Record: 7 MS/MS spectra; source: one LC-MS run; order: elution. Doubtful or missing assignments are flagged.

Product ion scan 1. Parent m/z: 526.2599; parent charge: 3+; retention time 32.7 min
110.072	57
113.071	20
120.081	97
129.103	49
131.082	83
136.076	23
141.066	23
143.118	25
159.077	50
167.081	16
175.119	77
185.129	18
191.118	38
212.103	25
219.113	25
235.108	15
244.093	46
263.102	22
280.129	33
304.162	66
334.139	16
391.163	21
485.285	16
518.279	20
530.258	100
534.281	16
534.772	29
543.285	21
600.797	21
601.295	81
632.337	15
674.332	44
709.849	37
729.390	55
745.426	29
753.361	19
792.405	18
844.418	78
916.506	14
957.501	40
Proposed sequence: ASAFDQIDKAPEER 0.99
Annotated peaks:
120.081 → Imm-F
131.082 → a2
141.066 → b2-H2O
159.077 → b2
175.119 → y1
191.118 → internal AF-CO
212.103 → b3-H2O
219.113 → internal AF
235.108 → internal FD-CO
244.093 → internal DQ
263.102 → internal FD
304.162 → y2
334.139 → internal AFD
391.163 → internal FDQ
530.258 → y4
534.281 → y9-H2O(2+)
534.772 → y9-NH3(2+)
543.285 → y9(2+)
600.797 → y10(2+)
601.295 → y5
674.332 → y11(2+)
709.849 → y12(2+)
729.390 → y6
753.361 → y13(2+)
844.418 → y7
957.501 → y8

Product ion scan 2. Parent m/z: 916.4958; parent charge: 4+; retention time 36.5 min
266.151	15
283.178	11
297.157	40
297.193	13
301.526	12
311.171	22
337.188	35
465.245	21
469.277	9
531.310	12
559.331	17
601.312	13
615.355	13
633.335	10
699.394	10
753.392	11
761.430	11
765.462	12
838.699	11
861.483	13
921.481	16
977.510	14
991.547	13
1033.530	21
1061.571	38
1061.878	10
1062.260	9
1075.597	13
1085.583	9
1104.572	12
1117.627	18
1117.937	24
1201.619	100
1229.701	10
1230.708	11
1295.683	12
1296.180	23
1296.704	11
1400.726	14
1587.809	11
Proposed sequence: AAPAPAPAQPAKPAATKPAPAAKADAQPADGPEFVTLR picked at isotope +2 0.55; other 0.45
Annotated peaks:
266.151 → internal PAP
283.178 → a4
297.157 → internal PAQ
297.193 → internal PAK
311.171 → b4
337.188 → internal APAP
465.245 → internal PAPAQ
469.277 → internal PAATK
601.312 → y11(2+)
761.430 → b17-H2O(2+)
861.483 → y7
977.510 → y19(2+)
1033.530 → y9
1104.572 → y10
1201.619 → y11
1295.683 → y26(2+)
1296.180 → y26(2+) iso1
1400.726 → y13

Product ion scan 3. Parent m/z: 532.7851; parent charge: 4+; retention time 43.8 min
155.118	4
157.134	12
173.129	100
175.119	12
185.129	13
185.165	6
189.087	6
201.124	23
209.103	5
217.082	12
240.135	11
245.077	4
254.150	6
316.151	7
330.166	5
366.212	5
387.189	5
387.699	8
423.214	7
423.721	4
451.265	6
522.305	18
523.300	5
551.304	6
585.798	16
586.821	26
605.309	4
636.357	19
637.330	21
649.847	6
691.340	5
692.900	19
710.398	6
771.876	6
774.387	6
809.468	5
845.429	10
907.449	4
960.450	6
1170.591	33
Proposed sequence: TVIASLDEKPLDAHDAYLR picked at isotope +1 0.99
Annotated peaks:
157.134 → internal IA-CO
173.129 → a2
175.119 → y1
185.129 → internal IA
201.124 → b2
209.103 → internal AH
217.082 → internal DE-CO
245.077 → internal DE
316.151 → internal SLD
387.189 → internal ASLD
387.699 → y6(2+)
423.214 → y7(2+)
451.265 → y3
522.305 → y4
585.798 → y10(2+)
605.309 → y16(3+)
637.330 → y5
649.847 → y11(2+)
771.876 → y13(2+)
774.387 → y6
845.429 → y7
907.449 → y16(2+)
960.450 → y8
1170.591 → y10

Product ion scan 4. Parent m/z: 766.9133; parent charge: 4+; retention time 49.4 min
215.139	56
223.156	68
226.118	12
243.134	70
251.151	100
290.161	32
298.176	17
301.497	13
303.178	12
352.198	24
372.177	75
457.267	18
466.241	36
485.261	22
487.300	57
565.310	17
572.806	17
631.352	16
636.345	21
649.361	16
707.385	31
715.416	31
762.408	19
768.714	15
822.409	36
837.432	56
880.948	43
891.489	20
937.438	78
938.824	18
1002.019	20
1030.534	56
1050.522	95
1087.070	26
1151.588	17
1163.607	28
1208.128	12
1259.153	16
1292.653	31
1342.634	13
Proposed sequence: HLTPVTLELGGK[+58.0055]SPAFVDRGTDLDAVAAR 0.30; other 0.70
Annotated peaks:
215.139 → internal LT
223.156 → a2
243.134 → internal LE
251.151 → b2
298.176 → internal TPV
352.198 → b3
457.267 → internal TLEL
466.241 → y9(2+)
487.300 → y5
572.806 → y11(2+)
631.352 → b6-H2O
649.361 → b6
715.416 → y7
762.408 → p-H2O(4+)
837.432 → y16(2+)
880.948 → y17(2+)
891.489 → b8
938.824 → y27(3+)
1030.534 → b19-NH3(2+)
1259.153 → y24(2+)

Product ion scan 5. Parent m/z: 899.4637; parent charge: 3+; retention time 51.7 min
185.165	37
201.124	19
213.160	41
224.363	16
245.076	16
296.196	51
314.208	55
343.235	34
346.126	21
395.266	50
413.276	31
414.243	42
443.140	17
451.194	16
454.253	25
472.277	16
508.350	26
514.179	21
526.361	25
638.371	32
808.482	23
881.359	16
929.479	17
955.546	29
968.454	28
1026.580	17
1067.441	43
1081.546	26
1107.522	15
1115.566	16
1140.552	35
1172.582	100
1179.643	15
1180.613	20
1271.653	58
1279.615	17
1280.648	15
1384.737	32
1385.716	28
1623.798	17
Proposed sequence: ILTHC[+57.0215]NTGALVSGGEGTAFAVALAAHR picked at isotope +2 0.85; LLTHC[+57.0215]NTGALVSGGEGTAFAVALAAHR picked at isotope +2 0.05
Annotated peaks, assuming the first:
454.253 → y4
638.371 → y6
808.482 → y8
955.546 → y9
968.454 → b9
1026.580 → y10
1081.546 → b10
1115.566 → y23(2+)
1180.613 → b11

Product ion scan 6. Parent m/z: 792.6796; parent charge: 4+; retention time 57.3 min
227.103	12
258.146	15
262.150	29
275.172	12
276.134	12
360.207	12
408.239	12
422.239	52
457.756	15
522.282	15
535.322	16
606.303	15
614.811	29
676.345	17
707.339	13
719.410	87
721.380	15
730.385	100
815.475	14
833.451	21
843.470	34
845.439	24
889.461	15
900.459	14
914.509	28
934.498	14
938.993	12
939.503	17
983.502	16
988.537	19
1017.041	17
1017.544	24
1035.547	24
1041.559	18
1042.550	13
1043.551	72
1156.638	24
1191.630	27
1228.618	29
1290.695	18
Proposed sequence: TRITSGNLAELIDQQHVVGVTTNPSIFQK picked at isotope +1 0.99
Annotated peaks:
258.146 → y2-NH3
275.172 → y2
276.134 → internal FQ
360.207 → y6(2+)
422.239 → y3
457.756 → b9(2+)
522.282 → b10(2+)
535.322 → y4
719.410 → y6
730.385 → b7
815.475 → a8
833.451 → y7
843.470 → b8
889.461 → b16(2+)
914.509 → b9
934.498 → y8
938.993 → b17(2+)
988.537 → b18(2+)
1017.041 → b19(2+)
1017.544 → y9-H2O
1035.547 → y9
1043.551 → b10
1156.638 → b11
1191.630 → y11
1290.695 → y12

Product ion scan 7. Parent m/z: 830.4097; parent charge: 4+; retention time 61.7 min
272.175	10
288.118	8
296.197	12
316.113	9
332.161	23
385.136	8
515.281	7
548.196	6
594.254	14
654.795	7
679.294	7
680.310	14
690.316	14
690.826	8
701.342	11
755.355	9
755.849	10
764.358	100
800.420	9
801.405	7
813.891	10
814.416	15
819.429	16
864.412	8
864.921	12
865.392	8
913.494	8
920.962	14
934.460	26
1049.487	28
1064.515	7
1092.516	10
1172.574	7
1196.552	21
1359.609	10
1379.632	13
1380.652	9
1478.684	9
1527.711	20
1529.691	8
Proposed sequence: DAESYLGEKVTDAVITVPAYFN[+0.9840]DSERQATK 0.90
Annotated peaks:
288.118 → a3
316.113 → b3
332.161 → internal PAY
385.136 → b4-H2O
548.196 → b5-H2O
594.254 → internal PAYFN[+0.9840]
654.795 → b12(2+)
679.294 → b6
680.310 → y11(2+)
690.316 → b13(2+)
755.355 → y13-H2O(2+)
755.849 → y13-NH3(2+)
764.358 → y13(2+)
801.405 → y7-H2O
813.891 → y14(2+)
819.429 → y7
864.412 → y15(2+)
864.921 → y15(2+) iso1
920.962 → y16(2+)
934.460 → y8
1049.487 → y9
1092.516 → b10
1196.552 → y10
1359.609 → y11
1379.632 → b13
1478.684 → b14
1527.711 → y13

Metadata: The sample is from Streptomyces peucetius subsp. caesius. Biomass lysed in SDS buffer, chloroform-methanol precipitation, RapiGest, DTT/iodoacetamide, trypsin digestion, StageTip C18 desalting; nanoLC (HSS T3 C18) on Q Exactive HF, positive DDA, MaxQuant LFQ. enzyme=trypsin. MS/MS on Q Exactive HF, fragmentation by HCD.